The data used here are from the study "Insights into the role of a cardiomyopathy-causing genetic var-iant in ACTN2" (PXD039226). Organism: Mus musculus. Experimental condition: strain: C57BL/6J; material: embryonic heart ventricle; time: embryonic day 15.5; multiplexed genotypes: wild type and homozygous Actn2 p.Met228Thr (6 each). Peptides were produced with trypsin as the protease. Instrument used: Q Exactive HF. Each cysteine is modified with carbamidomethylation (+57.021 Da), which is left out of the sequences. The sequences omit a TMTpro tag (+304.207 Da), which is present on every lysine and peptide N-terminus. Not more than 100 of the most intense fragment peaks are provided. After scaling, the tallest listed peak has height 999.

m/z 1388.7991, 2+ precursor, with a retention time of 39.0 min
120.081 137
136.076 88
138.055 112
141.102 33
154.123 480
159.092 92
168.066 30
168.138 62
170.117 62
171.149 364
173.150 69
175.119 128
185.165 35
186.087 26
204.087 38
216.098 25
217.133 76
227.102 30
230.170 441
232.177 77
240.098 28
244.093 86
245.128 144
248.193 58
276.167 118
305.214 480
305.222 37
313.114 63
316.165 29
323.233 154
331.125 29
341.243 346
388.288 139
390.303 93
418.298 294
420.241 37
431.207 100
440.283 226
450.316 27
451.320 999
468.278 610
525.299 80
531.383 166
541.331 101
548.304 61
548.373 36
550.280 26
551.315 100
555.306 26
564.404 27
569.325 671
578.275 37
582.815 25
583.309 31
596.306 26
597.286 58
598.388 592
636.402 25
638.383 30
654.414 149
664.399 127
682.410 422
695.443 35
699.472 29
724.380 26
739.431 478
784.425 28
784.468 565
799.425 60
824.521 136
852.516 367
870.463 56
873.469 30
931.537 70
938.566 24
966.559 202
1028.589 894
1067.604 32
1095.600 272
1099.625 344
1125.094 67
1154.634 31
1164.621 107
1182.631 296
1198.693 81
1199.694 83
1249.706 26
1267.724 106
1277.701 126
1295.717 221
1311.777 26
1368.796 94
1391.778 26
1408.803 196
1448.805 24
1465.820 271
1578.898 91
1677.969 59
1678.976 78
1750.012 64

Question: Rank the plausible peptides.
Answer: YTIGLNESLLGIVAPFWFK
Reliability: 0.99

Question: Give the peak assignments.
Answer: y1 +K = 451.32, y2 +F = 598.39, y3 +W = 784.47, y4 +F = 931.54, y5 +P = 1028.59, y6 +A = 1099.63, y7 +V = 1198.69, y8 +I = 1311.78, y9 +G = 1368.80, b1 +Y = 468.28, b2 +T = 569.33, b3 +I = 682.41, b4 +G = 739.43, b5 +L = 852.52, b6 +N = 966.56, b7 +E = 1095.60, b8 +S = 1182.63, b9 +L = 1295.72, b10 +L = 1408.80, b11 +G = 1465.82, b12 +I = 1578.90, b13 +V = 1677.97, b2-H2O = 551.32, b3-H2O = 664.40, b8-H2O = 1164.62, b9-H2O = 1277.70, b10-NH3 = 1391.78, b11-NH3 = 1448.81, a1 = 440.28, a2 = 541.33, a3 = 654.41, a5 = 824.52, a6 = 938.57, a7 = 1067.60, a8 = 1154.63, a9 = 1267.72, internal NE-CO = 216.10, internal PF-CO = 217.13, internal NE = 244.09, internal PF = 245.13, internal NES-H2O = 313.11, internal APF = 316.17, internal NES = 331.13, internal PFW = 431.21, internal PFWF = 578.28, F immonium = 120.08, Y immonium = 136.08, W immonium = 159.09, cleaved tag = 305.21, y7+i = 1199.69, b13+i = 1678.98

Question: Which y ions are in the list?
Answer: y1, y2, y3, y4, y5, y6, y7, y8 and y9.

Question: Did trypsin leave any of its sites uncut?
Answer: None present.